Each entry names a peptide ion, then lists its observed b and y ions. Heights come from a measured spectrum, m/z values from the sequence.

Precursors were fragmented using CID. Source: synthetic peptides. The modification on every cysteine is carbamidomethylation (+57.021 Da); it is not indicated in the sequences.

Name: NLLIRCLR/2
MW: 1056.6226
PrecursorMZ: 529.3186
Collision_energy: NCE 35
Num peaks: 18
175.119 416 y1
228.134 562 b2
288.203 187 y2
302.671 21 y4++
341.218 999 b3
359.213 208 y5++
385.721 42 b6++
415.755 312 y6++
442.263 104 b7++
448.234 603 y3
454.302 166 b4
472.297 250 y7++
604.335 166 y4
610.404 208 b5
717.419 166 y5
770.434 333 b6
830.503 166 y6
883.518 562 b7

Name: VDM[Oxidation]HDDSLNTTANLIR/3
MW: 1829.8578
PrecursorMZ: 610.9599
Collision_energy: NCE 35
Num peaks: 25
288.203 182 y2
344.211 45 y6++
394.735 136 y7++
401.287 91 y3
451.756 363 y8++
465.187 182 b8++
499.197 136 b4
508.298 91 y9++
515.330 636 y4
522.209 590 b9++
572.732 318 b10++
586.367 999 y5
614.224 136 b5
623.256 272 b11++
658.775 136 b12++
687.415 726 y6
729.251 91 b6
772.338 363 b14++
788.462 363 y7
808.888 91 y14++
816.283 136 b7
828.880 272 b15++
902.505 227 y8
929.367 500 b8
1043.410 272 b9

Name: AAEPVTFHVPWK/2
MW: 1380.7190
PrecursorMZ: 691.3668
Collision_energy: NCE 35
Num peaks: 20
272.124 20 b3
333.192 20 y2
430.245 290 y3
457.748 30 y7++
468.245 20 b5
507.282 10 y8++
529.313 80 y4
555.808 999 y9++
569.293 20 b6
620.330 60 y10++
655.848 30 y11++
666.372 60 y5
716.361 20 b7
813.441 80 y6
853.420 70 b8
914.488 170 y7
952.489 280 b9
1013.557 30 y8
1110.609 210 y9
1235.621 20 b11

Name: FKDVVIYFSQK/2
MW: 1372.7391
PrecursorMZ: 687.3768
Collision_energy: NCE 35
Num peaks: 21
275.171 20 y2
276.171 190 b2
362.203 110 y3
391.198 140 b3
442.747 30 y7++
490.266 230 b4
492.282 20 y8++
509.272 190 y4
550.295 20 b9++
589.334 300 b5
614.324 180 b10++
672.335 490 y5
702.419 270 b6
785.419 689 y6
865.482 170 b7
884.488 709 y7
983.556 300 y8
1012.550 140 b8
1098.583 999 y9
1099.582 480 b9
1227.641 60 b10

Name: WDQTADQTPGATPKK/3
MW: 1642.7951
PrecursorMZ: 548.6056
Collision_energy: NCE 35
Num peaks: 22
302.114 130 b2
349.713 999 y7++
372.261 74 y3
400.237 166 y8++
430.172 55 b3
464.267 333 y9++
473.308 204 y4
521.780 166 y10++
531.220 444 b4
557.299 148 y11++
601.367 92 y6
602.257 74 b5
607.822 444 y12++
671.852 407 y13++
698.420 906 y7
717.284 111 b6
729.365 647 y14++
749.352 37 b14++
799.467 74 y8
845.342 74 b7
927.526 19 y9
946.390 92 b8

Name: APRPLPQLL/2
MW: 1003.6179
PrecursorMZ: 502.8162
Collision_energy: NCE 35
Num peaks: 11
245.186 120 y2
316.698 10 b6++
325.198 60 b3
380.727 130 b7++
418.771 10 y7++
437.269 999 b8++
470.297 150 y4
535.335 190 b5
680.434 50 y6
760.446 290 b7
873.531 40 b8

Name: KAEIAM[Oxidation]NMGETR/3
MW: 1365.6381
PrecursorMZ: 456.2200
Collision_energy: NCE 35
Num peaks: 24
175.119 30 y1
231.619 20 y4++
276.167 380 y2
297.139 30 y5++
329.182 30 b3
330.673 160 b6++
354.161 70 y6++
387.694 310 b7++
405.209 100 y3
427.678 70 y7++
442.266 100 b4
462.231 999 y4
463.197 260 y8++
481.725 50 b9++
513.303 130 b5
519.739 20 y9++
546.247 50 b10++
584.260 20 y10++
593.271 70 y5
596.770 10 b11++
619.779 10 y11++
660.339 50 b6
707.314 80 y6
774.381 250 b7